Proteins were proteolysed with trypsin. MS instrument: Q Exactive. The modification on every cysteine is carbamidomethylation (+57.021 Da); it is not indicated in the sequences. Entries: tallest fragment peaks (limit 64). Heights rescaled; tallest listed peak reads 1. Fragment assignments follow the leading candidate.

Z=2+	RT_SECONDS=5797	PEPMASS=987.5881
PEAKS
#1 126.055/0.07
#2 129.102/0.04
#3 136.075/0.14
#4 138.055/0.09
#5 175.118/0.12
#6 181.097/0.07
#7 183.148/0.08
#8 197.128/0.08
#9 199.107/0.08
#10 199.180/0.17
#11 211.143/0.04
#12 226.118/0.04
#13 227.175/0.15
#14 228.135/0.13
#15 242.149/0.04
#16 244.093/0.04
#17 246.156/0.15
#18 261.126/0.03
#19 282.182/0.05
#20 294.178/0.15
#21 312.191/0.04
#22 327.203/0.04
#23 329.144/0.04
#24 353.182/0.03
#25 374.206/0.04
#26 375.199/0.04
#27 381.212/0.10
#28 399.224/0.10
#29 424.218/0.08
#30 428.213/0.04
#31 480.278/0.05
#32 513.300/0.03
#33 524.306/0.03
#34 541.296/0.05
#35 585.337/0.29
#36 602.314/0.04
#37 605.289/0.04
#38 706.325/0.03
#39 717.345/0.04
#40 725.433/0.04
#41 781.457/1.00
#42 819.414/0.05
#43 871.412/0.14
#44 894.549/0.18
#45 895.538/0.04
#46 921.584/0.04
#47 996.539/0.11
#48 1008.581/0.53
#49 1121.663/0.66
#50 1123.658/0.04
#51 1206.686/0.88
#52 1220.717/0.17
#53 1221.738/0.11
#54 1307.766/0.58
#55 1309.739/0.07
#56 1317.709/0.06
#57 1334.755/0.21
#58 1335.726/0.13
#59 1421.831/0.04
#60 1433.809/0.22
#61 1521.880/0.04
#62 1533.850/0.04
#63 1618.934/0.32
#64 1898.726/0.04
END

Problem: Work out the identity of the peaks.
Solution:
  175.118 y1
  246.156 y2
  375.199 y3
  585.337 y5
  781.457 y7
  894.549 y8
  1008.581 y9
  1121.663 y10
  1220.717 y11
  1307.766 y12
  1521.880 y14
  1618.934 y15
  227.175 b2
  199.180 a2
  181.097 int(PT-H2O)
  183.148 int(LP-CO)
  197.128 int(PV)
  199.107 int(PT)
  211.143 int(LP)
  228.135 int(LN)
  294.178 int(PVP)
  312.191 int(PTL)
  327.203 int(VLN)
  399.224 int(PTLS)

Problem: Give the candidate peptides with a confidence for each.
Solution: ILEPTLSVLNLPVPIEAR (99%)